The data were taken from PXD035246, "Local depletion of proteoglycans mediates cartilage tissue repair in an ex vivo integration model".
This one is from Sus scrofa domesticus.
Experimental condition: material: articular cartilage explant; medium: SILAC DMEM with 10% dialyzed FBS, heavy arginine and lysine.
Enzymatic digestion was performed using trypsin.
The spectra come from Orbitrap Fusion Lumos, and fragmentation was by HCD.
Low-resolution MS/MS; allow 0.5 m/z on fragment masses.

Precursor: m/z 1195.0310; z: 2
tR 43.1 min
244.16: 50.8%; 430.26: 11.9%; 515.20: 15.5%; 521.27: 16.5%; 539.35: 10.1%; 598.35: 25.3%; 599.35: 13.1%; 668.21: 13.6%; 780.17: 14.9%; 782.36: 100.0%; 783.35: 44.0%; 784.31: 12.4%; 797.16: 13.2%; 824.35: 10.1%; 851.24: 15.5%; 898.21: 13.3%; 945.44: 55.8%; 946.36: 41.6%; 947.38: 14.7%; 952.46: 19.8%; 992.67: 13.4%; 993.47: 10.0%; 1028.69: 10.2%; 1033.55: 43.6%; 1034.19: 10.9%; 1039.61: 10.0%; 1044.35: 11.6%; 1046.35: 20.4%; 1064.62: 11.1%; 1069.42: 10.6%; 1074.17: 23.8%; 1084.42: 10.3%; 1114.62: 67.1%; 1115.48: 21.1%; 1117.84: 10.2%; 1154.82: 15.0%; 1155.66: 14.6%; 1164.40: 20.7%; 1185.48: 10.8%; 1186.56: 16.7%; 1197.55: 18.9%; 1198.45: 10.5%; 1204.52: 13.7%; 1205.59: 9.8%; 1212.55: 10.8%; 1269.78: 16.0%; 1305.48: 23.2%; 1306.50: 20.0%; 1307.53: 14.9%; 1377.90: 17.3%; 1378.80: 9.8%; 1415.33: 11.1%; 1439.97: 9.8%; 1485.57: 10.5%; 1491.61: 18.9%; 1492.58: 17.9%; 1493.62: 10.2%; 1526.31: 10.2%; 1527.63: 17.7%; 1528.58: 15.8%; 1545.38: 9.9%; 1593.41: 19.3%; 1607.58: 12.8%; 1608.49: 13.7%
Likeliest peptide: VFC[Carbamidomethyl]NM[Oxidation]ETGETC[Carbamidomethyl]VYPSPASVPK 0.99
Calculated mass: 2388.0436 Da; Explained intensity: 47%; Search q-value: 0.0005; Residues the ladder does not order: V1-N4, G8-E9, P14-S15, P16-A17, S18-V19, P20-K21
Annotation:
y2: 244.16
y4: 430.26
b4: 521.27
y6: 598.35
y6 13C: 599.35
b5: 668.21
b6-NH3: 780.17
y8: 782.36
y8 13C: 783.35
b6: 797.16
b7: 898.21
y9: 945.44
y9 13C: 946.36
y10: 1044.35
b9: 1084.42
b10: 1185.48
y11: 1204.52
y11 13C: 1205.59
y12: 1305.48
y12 13C: 1306.50
y14: 1491.61
y14 13C: 1492.58
b13: 1607.58
b13 13C: 1608.49